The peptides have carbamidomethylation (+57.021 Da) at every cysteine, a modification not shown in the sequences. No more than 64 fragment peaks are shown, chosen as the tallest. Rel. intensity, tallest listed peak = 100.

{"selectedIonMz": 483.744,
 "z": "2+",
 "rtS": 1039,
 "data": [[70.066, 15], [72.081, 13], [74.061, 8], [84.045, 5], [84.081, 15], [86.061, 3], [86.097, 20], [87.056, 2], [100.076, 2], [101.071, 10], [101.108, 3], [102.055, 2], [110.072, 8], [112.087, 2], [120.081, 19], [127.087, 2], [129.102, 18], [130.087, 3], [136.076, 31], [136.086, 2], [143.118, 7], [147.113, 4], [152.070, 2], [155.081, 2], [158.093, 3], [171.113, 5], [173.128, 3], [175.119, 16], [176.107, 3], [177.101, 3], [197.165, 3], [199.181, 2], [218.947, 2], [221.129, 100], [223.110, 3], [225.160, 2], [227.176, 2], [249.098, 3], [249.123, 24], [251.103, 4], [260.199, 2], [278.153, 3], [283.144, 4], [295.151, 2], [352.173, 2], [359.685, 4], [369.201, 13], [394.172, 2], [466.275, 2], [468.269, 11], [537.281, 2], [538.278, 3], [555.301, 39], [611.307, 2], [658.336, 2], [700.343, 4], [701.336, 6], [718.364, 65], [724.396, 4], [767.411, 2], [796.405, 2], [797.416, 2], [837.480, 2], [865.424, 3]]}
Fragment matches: 175.119: y1 +R, 369.201: y3 +GH, 468.269: y4 +V, 555.301: y5 +S, 278.153: y5^2, 718.364: y6 +Y, 359.685: y6^2, 865.424: y7 +F, 249.123: b2 +TF, 158.093: y1-NH3, 295.151: y2-NH3, 352.173: y3-NH3, 538.278: y5-NH3, 701.336: y6-NH3, 394.172: b3-H2O, 74.061: a1, 221.129: a2, 223.110: internal YS-CO, 251.103: internal YS, 72.081: imm. V, 110.072: imm. H, 112.087: imm. R-NH3, 120.081: imm. F, 136.076: imm. Y
Leading candidate: TFYSVGHR - 0.99
Molecular formula: C44H63N13O12
Backbone bonds with an ion: 6 of 7
Source protein: Quinolinate synthase (nadA, B0MAU6)
Residues: 248-255
Taxon: Anaerostipes caccae

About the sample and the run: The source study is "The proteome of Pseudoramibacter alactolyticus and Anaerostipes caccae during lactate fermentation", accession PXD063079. Organisms in this study: Anaerostipes caccae and Pseudoramibacter alactolyticus. Sample conditions: material: cells; time: mid-exponential phase. Proteins were subjected to digestion with trypsin. Instrument: Q Exactive (fragmentation by HCD).